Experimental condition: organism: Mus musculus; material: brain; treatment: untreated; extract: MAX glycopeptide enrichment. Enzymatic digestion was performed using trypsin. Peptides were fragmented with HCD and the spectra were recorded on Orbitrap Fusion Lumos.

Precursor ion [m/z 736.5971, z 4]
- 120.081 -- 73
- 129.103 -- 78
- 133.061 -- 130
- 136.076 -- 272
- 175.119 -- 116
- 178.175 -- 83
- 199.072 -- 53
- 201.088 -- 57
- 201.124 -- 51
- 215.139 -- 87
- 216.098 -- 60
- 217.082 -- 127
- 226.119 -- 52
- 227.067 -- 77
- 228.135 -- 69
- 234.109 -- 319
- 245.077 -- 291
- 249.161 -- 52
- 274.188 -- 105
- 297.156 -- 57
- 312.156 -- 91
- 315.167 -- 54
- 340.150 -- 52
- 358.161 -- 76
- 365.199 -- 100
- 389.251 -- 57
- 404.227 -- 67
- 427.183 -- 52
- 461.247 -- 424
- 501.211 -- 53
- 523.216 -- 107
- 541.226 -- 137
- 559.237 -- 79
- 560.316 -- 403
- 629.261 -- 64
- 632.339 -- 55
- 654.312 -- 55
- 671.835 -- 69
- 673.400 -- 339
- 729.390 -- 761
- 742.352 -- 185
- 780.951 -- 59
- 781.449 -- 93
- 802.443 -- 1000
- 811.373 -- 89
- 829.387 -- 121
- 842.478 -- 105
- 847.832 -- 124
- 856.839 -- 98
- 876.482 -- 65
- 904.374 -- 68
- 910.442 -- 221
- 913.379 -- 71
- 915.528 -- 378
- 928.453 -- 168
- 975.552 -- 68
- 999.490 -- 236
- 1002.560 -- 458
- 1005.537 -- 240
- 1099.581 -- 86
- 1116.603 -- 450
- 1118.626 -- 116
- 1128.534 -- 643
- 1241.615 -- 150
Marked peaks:
ion	m/z
F immonium	120.08
Y immonium	136.08
y1	175.12
y6^2	365.20
y3	389.25
int. HSFE	501.21
y5	632.34
y6	729.39
y7	842.48
b15-H2O^2	847.83
b15^2	856.84
b16-H2O^2	904.37
b16^2	913.38
y8	1005.54
y9	1118.63
Peptide: KHSFEEC(+57.02)C(+57.02)TSSSGQSIIYIPQDITR
Estimated probability: 90%
PTMs: carbamidomethylation on C7 and carbamidomethylation on C8
Chemical formula: C124H195N35O44S2
Theoretical neutral mass: 2942.3539 Da
Mass error: +1.8 ppm
Bond coverage: 8 of 24
Taxon: Mus musculus
Order taken from the database: K1-S15, Q21-D22, I23-T24